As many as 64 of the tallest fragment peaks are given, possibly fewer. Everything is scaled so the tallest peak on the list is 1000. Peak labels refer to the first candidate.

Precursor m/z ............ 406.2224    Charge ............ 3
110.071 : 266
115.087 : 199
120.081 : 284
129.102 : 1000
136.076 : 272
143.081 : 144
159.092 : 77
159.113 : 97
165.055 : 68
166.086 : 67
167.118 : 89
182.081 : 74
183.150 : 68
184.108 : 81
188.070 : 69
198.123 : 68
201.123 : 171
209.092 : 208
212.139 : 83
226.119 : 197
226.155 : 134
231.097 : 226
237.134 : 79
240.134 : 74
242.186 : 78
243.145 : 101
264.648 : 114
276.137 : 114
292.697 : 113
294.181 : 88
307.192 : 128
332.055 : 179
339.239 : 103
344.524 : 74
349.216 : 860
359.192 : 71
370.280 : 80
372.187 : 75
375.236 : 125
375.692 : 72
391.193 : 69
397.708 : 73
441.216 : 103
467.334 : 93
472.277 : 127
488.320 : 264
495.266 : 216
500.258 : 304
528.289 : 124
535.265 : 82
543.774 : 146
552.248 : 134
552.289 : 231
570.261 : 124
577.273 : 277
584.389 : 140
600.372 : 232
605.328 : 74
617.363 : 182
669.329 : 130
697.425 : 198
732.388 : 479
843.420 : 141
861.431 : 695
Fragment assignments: {"y3 +RTV": 375.236, "y4 +L": 488.320, "y5 +E": 617.363, "y6 +D": 732.388, "y7 +E": 861.431, "y8^2 +K": 495.266, "y9^2 +N": 552.289, "y2-H2O": 201.123, "y7-H2O": 843.420, "y9-NH3^2": 543.774, "internal NKE": 372.187}
Rank 1: INKEDELRTV
Reliability: secure
Lower-ranked matches: none close
Modified residues: none
Intensity explained: 25%
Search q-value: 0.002
Source protein: NAD kinase 2, mitochondrial (NADK2, Q4G0N4)
Position in protein: 429-438
Organism: Homo sapiens
Residues the ladder does not order: R8-V10

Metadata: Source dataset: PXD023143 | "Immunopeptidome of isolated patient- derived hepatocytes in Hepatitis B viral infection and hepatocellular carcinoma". The sample was sourced from Homo sapiens. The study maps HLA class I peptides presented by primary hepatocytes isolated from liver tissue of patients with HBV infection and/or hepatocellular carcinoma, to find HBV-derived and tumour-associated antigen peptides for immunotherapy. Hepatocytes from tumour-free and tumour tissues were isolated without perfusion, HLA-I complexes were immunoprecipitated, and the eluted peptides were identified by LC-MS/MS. Conditions of this sample: extract: HLA-I bound peptides (immunoprecipitation). Prep note: protease digestion skipped. Peptides were fragmented with HCD and the spectra were recorded on Orbitrap Fusion Lumos.